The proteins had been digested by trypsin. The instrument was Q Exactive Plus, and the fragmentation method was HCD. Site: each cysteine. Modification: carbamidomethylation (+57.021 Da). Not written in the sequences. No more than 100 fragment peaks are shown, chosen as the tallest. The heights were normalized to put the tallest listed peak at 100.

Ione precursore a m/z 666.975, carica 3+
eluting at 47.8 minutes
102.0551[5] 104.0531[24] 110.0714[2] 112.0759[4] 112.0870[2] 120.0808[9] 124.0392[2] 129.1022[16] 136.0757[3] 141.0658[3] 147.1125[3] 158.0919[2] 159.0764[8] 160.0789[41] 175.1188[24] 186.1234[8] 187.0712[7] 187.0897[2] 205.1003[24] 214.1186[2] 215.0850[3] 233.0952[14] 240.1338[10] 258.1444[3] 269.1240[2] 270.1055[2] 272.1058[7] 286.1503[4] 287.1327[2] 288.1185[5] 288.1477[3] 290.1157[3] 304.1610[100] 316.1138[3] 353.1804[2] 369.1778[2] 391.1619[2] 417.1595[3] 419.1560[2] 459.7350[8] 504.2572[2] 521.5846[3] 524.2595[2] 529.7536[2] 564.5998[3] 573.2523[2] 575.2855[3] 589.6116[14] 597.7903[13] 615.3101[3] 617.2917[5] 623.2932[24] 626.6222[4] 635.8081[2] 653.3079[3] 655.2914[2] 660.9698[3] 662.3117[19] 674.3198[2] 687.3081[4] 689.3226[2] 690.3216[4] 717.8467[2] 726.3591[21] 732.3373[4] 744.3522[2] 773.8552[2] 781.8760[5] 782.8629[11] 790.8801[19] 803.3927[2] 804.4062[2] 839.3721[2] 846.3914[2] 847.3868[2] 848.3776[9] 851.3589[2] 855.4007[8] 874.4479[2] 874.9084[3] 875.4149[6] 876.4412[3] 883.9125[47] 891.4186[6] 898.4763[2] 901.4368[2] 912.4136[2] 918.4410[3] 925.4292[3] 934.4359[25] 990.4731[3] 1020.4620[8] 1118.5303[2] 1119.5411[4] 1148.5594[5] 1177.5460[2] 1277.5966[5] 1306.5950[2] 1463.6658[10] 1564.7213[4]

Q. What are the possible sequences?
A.
- MTGEEKEFETIERDER (0.99)

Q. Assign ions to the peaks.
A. Imm-E = 102.0551, Imm-M = 104.0531, Imm-R-NH3 = 112.0870, Imm-F = 120.0808, int TG-H2O = 141.0658, y1-NH3 = 158.0919, int TG = 159.0764, y1 = 175.1188, int GE = 187.0712, a2 = 205.1003, b2-H2O = 215.0850, b2 = 233.0952, int EK-H2O = 240.1338, int EK = 258.1444, int TGE-H2O = 270.1055, b3-H2O = 272.1058, y2-H2O = 286.1503, y2-NH3 = 287.1327, int TGE = 288.1185, y4^2+ = 288.1477, b3 = 290.1157, y2 = 304.1610, int GEE = 316.1138, a4 = 391.1619, int TGEE = 417.1595, b4 = 419.1560, y7^2+ = 459.7350, y8^2+ = 524.2595, y4 = 575.2855, y14^3+ = 589.6116, y9^2+ = 597.7903, y15^3+ = 623.2932, y10-H2O^2+ = 653.3079, precursor-H2O^3+ = 660.9698, y10^2+ = 662.3117, y5-NH3 = 687.3081, y11-NH3^2+ = 717.8467, y11^2+ = 726.3591, b14-H2O^2+ = 839.3721, y13-H2O^2+ = 846.3914, b14^2+ = 848.3776, y13^2+ = 855.4007, y14-H2O^2+ = 874.9084, y14-H2O^2+ M+1 = 875.4149, y14^2+ = 883.9125, y7-NH3 = 901.4368, y15-H2O^2+ = 925.4292, y15^2+ = 934.4359, y9-NH3 = 1177.5460, y10-NH3 = 1306.5950